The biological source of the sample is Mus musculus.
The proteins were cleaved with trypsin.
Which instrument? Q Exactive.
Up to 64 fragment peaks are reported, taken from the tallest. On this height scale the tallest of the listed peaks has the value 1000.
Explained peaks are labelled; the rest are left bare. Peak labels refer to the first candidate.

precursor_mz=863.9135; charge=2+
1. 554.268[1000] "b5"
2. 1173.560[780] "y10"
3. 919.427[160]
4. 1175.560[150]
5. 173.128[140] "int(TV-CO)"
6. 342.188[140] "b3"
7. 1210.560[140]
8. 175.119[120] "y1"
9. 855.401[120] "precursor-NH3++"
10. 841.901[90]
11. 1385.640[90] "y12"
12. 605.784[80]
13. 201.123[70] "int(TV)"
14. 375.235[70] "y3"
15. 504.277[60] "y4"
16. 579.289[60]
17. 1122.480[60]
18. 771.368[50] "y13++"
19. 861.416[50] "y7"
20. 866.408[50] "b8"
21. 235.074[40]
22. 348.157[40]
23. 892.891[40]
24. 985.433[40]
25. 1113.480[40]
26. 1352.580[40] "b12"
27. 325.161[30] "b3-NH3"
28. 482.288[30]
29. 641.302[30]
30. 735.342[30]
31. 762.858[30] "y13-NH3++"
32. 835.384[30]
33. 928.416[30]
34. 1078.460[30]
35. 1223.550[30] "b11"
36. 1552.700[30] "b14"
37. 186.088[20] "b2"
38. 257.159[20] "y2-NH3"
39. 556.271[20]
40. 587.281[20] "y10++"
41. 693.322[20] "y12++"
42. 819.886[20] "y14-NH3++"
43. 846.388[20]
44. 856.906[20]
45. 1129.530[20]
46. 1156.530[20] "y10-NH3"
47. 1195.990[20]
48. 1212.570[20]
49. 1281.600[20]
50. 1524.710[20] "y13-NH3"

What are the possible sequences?
ANRPDPNTPMEETVR (prob. 99%)

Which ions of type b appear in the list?
b2, b3, b5, b8, b11, b12 and b14.

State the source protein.
Voltage-gated potassium channel subunit beta-2 (Kcnab2, P62482), residues 157 to 171.

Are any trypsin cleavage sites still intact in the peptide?
Missed cleavages: none.